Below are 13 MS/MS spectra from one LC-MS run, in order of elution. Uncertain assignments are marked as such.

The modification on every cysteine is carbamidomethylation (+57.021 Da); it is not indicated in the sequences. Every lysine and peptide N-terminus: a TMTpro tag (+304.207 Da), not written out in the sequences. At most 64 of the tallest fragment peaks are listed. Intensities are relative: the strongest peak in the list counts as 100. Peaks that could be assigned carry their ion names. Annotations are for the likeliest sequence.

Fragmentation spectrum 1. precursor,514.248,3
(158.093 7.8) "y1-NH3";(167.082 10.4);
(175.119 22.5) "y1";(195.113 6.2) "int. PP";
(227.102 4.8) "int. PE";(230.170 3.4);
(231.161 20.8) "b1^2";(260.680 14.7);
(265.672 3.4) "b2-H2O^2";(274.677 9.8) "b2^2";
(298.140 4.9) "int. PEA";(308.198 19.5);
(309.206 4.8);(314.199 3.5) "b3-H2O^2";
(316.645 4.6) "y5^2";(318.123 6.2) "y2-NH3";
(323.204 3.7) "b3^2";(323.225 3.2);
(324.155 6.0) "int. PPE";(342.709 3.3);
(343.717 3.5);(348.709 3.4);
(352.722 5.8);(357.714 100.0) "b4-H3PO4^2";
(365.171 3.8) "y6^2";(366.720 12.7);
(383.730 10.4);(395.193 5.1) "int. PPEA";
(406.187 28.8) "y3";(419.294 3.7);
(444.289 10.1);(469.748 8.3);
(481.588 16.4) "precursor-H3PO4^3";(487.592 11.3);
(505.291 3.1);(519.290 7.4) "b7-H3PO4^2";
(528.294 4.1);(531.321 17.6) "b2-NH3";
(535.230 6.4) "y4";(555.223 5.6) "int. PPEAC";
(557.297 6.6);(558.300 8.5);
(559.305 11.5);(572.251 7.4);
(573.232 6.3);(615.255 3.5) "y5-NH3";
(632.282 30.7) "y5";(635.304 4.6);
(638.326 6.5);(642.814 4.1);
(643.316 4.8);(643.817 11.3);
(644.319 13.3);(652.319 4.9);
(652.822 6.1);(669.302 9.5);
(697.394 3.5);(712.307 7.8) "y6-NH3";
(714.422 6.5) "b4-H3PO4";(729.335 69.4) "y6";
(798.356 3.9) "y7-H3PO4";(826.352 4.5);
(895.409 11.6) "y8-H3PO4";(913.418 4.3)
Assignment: RSPS[Phospho]PPEACR
Estimated confidence: 0.90
Other contenders: RS[Phospho]PSPPEACR (prob. 0.10)
Same sequence; the site is what is uncertain.
Molecular formula: C54[13C]7H103N18[15N]2O22PS; Theoretical neutral mass: 1539.7190 Da; Share of listed intensity explained: 63%; Backbone bonds with an ion: 8 of 9; Protein's organism: Mus musculus; Order not shown by the fragments: A8-C9

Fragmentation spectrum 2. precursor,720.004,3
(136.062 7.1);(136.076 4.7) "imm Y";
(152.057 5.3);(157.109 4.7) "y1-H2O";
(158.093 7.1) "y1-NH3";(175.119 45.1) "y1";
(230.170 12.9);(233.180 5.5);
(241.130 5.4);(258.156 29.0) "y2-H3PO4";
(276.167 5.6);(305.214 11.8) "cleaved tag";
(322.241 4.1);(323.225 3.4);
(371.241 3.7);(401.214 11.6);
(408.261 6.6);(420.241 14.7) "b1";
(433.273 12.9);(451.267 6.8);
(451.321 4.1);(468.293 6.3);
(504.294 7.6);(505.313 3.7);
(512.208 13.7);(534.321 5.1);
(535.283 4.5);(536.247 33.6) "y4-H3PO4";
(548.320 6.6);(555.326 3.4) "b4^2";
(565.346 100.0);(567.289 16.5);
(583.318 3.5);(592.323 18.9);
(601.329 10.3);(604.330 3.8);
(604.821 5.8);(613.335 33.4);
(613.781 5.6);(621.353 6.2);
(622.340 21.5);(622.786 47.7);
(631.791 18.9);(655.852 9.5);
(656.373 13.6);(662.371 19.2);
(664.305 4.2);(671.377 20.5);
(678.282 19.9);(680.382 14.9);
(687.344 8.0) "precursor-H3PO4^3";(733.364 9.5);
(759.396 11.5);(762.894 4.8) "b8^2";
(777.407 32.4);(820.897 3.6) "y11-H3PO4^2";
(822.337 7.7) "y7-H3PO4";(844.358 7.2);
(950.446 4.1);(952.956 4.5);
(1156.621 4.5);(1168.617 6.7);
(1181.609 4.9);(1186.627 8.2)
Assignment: DQKEEGNDYDT[Phospho]R
Estimated confidence: 0.99
Other contenders: n/a
Molecular formula: C74[13C]14H139N20[15N]4O36P; Theoretical neutral mass: 2156.9873 Da; Share of listed intensity explained: 22%; Backbone bonds with an ion: 4 of 11; Protein's organism: Mus musculus; Order not shown by the fragments: Q2-E4, E5-D8, Y9-T11

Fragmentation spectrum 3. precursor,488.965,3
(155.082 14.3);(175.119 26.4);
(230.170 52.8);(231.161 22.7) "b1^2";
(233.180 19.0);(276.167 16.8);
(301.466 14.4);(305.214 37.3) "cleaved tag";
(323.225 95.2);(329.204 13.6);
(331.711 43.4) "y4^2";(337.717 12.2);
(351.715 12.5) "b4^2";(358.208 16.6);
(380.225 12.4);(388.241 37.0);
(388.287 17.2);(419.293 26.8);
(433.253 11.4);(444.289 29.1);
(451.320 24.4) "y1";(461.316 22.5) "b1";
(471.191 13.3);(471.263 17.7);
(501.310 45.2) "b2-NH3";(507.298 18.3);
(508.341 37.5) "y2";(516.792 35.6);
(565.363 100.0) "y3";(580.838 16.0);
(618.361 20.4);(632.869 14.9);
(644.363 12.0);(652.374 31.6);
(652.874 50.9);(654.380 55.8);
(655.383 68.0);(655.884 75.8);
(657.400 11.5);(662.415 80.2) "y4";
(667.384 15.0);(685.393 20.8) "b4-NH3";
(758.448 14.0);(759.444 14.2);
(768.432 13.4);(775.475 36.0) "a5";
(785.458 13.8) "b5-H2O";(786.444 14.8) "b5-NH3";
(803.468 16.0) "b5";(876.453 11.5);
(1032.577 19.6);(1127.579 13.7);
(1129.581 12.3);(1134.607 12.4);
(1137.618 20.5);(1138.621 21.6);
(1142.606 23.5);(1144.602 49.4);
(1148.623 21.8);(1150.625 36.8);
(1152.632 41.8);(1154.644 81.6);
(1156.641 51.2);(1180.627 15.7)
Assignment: RGPSTPGGK
Estimated confidence: 0.99
Other contenders: n/a
Molecular formula: C51[13C]14H111N15[15N]4O18; Theoretical neutral mass: 1463.8706 Da; Share of listed intensity explained: 28%; Backbone bonds with an ion: 6 of 8; Protein's organism: Mus musculus; Order not shown by the fragments: G2-S4

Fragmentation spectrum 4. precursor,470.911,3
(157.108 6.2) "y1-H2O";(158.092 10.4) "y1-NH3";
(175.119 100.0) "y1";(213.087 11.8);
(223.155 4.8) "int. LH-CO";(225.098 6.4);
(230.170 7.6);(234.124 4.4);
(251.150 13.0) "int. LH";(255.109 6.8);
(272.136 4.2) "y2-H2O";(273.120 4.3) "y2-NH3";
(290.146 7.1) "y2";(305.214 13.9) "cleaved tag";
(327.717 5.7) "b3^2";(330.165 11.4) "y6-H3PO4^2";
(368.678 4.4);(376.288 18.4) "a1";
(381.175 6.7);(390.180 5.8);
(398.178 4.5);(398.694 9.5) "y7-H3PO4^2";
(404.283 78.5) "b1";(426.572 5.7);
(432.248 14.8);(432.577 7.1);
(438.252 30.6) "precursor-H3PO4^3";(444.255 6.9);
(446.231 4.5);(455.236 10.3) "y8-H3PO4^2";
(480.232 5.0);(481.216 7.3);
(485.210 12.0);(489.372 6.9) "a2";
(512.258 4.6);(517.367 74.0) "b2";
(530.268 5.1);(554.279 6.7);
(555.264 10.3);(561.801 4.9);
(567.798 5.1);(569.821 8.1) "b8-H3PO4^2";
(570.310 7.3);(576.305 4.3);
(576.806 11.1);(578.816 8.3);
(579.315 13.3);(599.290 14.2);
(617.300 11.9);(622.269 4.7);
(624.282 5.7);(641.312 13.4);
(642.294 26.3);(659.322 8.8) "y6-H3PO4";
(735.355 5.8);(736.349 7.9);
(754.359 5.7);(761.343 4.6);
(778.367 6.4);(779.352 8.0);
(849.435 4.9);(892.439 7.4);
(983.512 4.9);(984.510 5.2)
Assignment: VLHS[Phospho]GSRDR
Estimated confidence: 0.55
Other contenders: VLHSGS[Phospho]RDR (prob. 0.40)
Same sequence; the site is what is uncertain.
Protein's organism: Mus musculus

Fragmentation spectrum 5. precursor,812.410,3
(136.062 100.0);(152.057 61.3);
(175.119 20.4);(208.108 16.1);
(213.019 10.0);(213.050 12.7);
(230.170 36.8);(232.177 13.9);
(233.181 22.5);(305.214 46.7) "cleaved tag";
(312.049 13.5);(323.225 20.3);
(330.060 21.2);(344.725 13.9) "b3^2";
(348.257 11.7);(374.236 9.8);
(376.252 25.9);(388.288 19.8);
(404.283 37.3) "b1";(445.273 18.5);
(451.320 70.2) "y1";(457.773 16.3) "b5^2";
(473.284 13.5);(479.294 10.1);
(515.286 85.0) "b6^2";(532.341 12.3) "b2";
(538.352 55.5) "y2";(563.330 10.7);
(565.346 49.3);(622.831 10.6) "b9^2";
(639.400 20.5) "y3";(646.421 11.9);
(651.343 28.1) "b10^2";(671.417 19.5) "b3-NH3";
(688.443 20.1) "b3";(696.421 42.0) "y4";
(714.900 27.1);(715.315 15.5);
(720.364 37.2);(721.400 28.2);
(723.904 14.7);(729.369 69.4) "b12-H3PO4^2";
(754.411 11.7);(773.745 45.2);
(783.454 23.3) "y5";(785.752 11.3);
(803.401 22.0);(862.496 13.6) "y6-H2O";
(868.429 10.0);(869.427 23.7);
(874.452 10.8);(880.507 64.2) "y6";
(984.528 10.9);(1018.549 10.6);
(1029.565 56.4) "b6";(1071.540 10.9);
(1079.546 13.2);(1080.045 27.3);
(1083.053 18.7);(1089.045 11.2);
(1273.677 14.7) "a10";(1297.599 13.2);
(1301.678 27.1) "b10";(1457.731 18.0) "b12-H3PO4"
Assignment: VQRPEDASGGSS[Phospho]PSGTSK
Estimated confidence: 0.90
Other contenders: VQRPEDASGGS[Phospho]SPSGTSK (prob. 0.05)
Same sequence; the site is what is uncertain.
Molecular formula: C85[13C]14H166N25[15N]4O39P; Theoretical neutral mass: 2434.1986 Da; Share of listed intensity explained: 46%; Backbone bonds with an ion: 13 of 17; Protein's organism: Mus musculus; Order not shown by the fragments: P4-E5, A7-G9, S11-S12

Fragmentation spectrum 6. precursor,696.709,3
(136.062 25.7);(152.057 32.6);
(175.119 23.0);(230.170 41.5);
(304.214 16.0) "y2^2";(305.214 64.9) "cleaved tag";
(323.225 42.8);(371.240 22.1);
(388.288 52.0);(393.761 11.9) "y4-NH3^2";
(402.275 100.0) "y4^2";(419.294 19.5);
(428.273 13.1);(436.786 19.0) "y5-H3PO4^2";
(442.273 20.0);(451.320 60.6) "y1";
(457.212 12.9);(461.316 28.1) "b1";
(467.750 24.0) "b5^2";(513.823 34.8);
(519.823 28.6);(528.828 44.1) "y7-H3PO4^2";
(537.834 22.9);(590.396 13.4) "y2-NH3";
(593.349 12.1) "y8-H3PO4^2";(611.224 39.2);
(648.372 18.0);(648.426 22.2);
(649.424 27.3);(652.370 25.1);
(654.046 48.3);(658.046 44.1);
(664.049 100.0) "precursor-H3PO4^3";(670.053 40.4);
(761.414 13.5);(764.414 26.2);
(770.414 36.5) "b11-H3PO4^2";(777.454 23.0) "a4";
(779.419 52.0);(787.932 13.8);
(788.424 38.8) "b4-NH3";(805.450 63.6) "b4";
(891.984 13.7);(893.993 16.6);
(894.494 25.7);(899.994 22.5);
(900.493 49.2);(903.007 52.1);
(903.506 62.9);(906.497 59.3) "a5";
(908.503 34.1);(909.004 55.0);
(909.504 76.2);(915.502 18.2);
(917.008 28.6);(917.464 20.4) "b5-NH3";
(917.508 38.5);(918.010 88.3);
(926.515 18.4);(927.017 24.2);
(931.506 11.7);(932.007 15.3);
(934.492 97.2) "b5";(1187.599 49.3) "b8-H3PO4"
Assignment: RNTEEPSS[Phospho]PVRK
Estimated confidence: 0.98
Other contenders: n/a
Molecular formula: C73[13C]14H149N22[15N]4O30P; Theoretical neutral mass: 2087.1022 Da; Share of listed intensity explained: 38%; Backbone bonds with an ion: 6 of 11; Protein's organism: Mus musculus; Order not shown by the fragments: N2-E4, P6-S8, P9-V10

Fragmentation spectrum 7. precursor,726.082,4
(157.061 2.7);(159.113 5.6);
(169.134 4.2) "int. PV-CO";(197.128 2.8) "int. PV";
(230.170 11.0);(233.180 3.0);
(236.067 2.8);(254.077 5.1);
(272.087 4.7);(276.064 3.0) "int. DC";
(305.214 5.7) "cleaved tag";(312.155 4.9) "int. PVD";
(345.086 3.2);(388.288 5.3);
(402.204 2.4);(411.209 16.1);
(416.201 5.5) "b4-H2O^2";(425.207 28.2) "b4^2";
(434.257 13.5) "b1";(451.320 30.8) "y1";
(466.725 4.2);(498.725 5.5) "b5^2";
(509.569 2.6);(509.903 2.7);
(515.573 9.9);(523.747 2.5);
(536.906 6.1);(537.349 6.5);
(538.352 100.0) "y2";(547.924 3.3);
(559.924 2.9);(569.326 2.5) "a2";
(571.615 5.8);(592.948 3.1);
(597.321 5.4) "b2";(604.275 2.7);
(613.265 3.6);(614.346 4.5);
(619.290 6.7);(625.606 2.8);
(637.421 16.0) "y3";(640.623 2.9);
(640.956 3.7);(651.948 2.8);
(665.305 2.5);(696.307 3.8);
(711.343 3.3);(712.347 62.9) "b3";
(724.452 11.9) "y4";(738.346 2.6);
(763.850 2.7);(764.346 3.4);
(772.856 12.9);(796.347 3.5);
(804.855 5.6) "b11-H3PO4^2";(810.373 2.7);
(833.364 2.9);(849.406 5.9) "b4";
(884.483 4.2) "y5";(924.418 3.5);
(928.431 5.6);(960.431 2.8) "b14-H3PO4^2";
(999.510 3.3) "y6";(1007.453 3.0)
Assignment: EYDHM[Oxidation]NGSRES[Phospho]PVDCSVSK
Estimated confidence: 0.80
Other contenders: EYDHM[Oxidation]NGS[Phospho]RESPVDCSVSK (prob. 0.20)
Same sequence; the site is what is uncertain.
Protein's organism: Mus musculus

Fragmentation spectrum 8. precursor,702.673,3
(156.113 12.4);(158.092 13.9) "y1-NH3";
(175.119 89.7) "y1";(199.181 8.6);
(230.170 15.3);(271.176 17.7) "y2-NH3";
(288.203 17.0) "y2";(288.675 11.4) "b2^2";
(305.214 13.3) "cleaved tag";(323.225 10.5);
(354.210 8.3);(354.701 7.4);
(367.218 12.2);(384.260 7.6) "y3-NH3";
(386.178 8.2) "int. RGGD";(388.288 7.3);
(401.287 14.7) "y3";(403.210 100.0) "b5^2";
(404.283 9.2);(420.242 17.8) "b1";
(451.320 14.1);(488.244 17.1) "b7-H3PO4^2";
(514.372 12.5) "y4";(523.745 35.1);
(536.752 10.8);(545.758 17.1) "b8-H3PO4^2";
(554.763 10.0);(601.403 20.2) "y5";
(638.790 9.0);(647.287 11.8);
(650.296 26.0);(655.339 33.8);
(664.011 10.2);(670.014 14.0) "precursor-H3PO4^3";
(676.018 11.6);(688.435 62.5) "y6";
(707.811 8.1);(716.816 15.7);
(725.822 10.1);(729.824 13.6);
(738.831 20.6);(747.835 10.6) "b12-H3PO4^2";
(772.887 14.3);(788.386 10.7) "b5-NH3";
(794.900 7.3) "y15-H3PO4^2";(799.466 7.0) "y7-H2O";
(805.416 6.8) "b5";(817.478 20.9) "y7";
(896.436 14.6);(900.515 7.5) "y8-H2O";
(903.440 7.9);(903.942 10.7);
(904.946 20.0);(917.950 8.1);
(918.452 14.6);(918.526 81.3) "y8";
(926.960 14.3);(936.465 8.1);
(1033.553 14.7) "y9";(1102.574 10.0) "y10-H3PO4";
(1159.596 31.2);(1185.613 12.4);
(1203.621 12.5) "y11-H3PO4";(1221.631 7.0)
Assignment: DRGGDTS[Phospho]DTESSIIIR
Estimated confidence: 0.90
Other contenders: DRGGDT[Phospho]SDTESSIIIR (prob. 0.10)
Same sequence; the site is what is uncertain.
Molecular formula: C76[13C]7H142N23[15N]2O36P; Theoretical neutral mass: 2104.9962 Da; Share of listed intensity explained: 57%; Backbone bonds with an ion: 12 of 15; Protein's organism: Mus musculus; Order not shown by the fragments: G3-D5, T6-S7

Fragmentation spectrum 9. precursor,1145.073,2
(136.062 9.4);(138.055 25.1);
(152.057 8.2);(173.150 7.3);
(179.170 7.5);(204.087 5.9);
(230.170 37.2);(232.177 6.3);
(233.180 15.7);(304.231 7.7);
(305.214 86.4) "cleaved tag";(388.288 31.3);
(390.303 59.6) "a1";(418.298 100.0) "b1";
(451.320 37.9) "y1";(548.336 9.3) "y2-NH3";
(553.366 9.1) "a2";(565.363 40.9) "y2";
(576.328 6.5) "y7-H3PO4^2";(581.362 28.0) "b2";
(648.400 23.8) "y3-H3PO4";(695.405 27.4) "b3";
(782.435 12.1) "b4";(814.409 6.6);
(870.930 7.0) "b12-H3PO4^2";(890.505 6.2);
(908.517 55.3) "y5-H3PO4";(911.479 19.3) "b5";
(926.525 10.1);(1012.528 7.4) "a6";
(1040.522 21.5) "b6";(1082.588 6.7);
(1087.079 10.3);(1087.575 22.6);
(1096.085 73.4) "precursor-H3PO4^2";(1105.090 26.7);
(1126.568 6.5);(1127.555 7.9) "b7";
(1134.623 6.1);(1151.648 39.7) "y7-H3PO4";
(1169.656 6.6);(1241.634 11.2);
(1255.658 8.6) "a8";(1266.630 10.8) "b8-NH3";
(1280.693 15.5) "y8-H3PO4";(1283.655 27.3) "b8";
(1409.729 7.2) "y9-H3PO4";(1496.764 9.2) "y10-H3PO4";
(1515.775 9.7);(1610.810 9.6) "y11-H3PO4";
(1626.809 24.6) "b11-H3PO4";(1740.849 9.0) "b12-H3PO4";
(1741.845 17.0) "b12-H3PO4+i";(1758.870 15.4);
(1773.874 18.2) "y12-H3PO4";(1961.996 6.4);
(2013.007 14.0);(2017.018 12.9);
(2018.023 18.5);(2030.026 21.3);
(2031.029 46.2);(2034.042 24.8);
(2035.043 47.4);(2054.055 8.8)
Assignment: LYNSEESRPYT[Phospho]NK
Estimated confidence: 0.99
Other contenders: n/a
Molecular formula: C85[13C]14H156N21[15N]4O34P; Theoretical neutral mass: 2288.1335 Da; Share of listed intensity explained: 62%; Backbone bonds with an ion: 10 of 12; Protein's organism: Mus musculus; Order not shown by the fragments: P9-T11

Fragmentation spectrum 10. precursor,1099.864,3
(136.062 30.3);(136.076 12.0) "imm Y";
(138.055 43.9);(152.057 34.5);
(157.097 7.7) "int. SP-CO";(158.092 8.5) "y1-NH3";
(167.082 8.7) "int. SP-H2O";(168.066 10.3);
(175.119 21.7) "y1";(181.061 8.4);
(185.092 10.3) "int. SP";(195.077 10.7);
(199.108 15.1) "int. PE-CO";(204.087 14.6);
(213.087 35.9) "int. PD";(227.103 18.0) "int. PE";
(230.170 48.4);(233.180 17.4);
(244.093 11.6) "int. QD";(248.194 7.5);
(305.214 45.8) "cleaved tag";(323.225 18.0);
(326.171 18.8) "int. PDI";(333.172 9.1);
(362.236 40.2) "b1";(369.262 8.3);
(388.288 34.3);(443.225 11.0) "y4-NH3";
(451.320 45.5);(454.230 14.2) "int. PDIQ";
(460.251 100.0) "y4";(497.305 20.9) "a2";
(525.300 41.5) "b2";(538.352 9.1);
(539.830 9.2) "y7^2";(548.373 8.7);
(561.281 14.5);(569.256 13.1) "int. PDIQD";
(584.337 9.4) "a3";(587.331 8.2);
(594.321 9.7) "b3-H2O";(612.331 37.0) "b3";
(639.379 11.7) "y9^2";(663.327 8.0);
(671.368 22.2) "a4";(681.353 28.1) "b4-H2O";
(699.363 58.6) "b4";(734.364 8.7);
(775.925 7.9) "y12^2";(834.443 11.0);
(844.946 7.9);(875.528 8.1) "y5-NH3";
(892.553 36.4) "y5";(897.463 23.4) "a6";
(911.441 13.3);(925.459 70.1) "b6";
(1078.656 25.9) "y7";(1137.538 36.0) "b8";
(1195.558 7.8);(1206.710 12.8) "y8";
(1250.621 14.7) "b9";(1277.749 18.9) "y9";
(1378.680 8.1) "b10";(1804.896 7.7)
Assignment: GYSSPEPDIQDS[Phospho]SGSEAQSVKPSTR
Estimated confidence: 0.50
Other contenders: GYSSPEPDIQDSS[Phospho]GSEAQSVKPSTR (prob. 0.40); GYSSPEPDIQDSSGS[Phospho]EAQSVKPSTR (prob. 0.10)
Same sequence; the site is what is uncertain.
Protein's organism: Mus musculus

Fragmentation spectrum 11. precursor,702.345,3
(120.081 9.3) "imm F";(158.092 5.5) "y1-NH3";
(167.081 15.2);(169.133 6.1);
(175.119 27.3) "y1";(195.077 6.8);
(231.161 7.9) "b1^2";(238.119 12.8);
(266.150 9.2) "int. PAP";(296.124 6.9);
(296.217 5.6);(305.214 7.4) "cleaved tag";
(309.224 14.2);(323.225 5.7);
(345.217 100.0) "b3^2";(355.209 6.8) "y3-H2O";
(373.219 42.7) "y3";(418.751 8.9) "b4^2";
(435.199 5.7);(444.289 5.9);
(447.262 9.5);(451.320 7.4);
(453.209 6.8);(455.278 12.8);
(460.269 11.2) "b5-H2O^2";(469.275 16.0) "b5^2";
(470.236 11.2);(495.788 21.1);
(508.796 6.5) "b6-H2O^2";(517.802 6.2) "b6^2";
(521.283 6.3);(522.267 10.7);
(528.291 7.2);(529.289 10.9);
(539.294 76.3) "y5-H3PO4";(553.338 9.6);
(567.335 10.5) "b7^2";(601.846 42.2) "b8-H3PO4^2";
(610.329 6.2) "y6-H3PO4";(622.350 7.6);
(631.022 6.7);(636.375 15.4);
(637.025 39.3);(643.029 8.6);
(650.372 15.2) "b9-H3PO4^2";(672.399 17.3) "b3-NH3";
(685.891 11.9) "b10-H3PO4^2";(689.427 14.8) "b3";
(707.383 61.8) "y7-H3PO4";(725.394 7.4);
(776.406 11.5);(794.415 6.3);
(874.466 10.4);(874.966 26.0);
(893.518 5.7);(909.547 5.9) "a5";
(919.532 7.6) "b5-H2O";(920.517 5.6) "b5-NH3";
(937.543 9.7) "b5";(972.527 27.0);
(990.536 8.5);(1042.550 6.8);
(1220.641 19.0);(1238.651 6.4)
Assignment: RIDFTPVS[Phospho]PAPS[Phospho]PTR
Estimated confidence: 0.98
Other contenders: n/a
Molecular formula: C81[13C]7H144N22[15N]2O31P2; Theoretical neutral mass: 2104.0080 Da; Share of listed intensity explained: 57%; Backbone bonds with an ion: 8 of 14; Protein's organism: Mus musculus; Order not shown by the fragments: I2-D3, S8-S12, P13-T14

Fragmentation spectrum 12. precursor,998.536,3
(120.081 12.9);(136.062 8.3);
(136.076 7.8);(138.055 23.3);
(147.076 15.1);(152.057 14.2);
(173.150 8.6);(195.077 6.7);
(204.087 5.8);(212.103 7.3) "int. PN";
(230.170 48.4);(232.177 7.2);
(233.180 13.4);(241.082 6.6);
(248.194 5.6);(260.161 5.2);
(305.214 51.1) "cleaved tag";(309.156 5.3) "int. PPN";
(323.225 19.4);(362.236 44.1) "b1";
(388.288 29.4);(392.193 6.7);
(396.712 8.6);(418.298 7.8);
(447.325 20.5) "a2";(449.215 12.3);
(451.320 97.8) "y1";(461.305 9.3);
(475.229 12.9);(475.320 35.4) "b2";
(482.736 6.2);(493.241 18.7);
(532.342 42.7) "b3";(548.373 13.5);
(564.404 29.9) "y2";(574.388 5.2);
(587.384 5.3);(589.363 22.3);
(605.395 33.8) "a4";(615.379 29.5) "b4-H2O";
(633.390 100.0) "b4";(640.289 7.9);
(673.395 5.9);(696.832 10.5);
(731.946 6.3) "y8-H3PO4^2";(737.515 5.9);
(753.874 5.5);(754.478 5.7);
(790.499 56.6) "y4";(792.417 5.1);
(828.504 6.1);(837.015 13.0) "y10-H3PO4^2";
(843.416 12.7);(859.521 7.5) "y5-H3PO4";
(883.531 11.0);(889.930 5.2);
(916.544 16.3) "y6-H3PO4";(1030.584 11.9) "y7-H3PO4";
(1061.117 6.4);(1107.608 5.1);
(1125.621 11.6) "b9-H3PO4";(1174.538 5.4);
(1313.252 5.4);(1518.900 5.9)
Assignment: GIGTPPNTT[Phospho]PIKNGS[Phospho]PEIK
Estimated confidence: 0.65
Other contenders: GIGTPPNT[Phospho]TPIKNGS[Phospho]PEIK (prob. 0.30)
Same sequence; the site is what is uncertain.
Protein's organism: Mus musculus

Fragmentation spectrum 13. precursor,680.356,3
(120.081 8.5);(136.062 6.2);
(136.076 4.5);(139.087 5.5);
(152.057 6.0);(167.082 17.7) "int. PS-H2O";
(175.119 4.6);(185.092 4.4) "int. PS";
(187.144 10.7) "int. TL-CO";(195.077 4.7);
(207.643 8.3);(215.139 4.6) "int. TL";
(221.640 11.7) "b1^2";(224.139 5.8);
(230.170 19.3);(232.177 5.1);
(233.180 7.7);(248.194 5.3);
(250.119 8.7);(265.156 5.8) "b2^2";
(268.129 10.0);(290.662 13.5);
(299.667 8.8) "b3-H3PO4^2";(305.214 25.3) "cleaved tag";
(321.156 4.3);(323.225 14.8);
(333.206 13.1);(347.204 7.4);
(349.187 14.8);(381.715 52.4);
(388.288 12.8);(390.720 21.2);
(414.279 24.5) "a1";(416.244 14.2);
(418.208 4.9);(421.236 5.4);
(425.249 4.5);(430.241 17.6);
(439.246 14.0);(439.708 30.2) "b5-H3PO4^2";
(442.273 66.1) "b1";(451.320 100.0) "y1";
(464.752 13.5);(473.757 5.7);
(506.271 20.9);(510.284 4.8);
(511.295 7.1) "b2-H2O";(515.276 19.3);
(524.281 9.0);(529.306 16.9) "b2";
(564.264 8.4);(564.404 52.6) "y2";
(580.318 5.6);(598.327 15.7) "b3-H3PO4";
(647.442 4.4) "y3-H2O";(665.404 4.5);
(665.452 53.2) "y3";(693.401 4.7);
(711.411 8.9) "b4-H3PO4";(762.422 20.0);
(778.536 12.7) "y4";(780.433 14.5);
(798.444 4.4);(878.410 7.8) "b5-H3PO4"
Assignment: HSS[Phospho]IS[Phospho]PSTLTLK
Estimated confidence: 0.90
Other contenders: n/a
Molecular formula: C71[13C]14H147N17[15N]4O31P2; Theoretical neutral mass: 2038.0398 Da; Share of listed intensity explained: 51%; Backbone bonds with an ion: 6 of 11; Protein's organism: Mus musculus; Order not shown by the fragments: S3-T8

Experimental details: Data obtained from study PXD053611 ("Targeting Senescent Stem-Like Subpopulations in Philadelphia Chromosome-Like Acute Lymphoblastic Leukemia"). Sample origin: Mus musculus. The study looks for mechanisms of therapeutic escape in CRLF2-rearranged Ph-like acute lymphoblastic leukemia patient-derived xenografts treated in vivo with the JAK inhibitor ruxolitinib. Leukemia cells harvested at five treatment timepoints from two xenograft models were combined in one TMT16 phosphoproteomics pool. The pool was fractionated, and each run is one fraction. The sample: run type: fraction series; material: leukemia cells from xenograft; health: CRLF2-rearranged Ph-like B-cell acute lymphoblastic leukemia; treatment: ruxolitinib in vivo; extract: TiO2 phosphopeptide enrichment; mixed channels: ruxolitinib 0, 3, 7, 28, 56 days in two xenograft models; fraction: 15. Protease for the digest: trypsin. Spectra were recorded on Q Exactive HF using HCD fragmentation.